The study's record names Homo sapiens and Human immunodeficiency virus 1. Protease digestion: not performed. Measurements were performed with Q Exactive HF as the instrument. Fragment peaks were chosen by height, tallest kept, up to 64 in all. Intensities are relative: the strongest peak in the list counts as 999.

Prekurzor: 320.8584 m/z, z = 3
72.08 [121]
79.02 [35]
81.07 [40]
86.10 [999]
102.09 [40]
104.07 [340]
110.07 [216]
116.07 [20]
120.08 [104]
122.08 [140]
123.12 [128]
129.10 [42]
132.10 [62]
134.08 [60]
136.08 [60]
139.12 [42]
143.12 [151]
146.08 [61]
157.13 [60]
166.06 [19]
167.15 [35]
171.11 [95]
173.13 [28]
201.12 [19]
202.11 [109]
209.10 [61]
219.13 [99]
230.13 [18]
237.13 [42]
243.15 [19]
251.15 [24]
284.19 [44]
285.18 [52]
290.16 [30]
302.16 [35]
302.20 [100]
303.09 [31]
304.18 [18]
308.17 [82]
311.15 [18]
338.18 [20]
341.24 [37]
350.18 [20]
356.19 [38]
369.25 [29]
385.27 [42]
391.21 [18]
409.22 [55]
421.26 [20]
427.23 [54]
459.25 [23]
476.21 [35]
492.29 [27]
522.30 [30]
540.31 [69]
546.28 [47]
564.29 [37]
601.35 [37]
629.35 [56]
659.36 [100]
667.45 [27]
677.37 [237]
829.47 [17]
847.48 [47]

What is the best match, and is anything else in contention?
LAVHIAHSL - high, 99%

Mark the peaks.
86.10: Imm-L/I
677.37: y6+
110.07: Imm-H
143.12: internal AV-CO
72.08: Imm-V
659.36: y6-H2O+
219.13: y2+
171.11: internal AV
308.17: internal AVH
540.31: y5+
132.10: y1+
209.10: internal AH
157.13: a2+
409.22: y4-H2O+
427.23: y4+
847.48: y8+
237.13: internal VH
356.19: y3+
522.30: y5-H2O+
251.15: internal HI
459.25: internal HIAH
338.18: y3-H2O+
421.26: b4+
201.12: y2-H2O+
829.47: b8+

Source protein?
Alanyl-tRNA editing protein Aarsd1 (AARSD1, Q9BTE6, Homo sapiens), residues 296 to 304.

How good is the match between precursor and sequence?
The m/z should be 320.8590 in theory, so the error is -2.0 ppm.

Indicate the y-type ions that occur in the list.
y1, y2, y3, y4, y5, y6 and y8.

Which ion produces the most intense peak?
m/z 86.10, ion Imm-L/I, the immonium ion of leucine or isoleucine.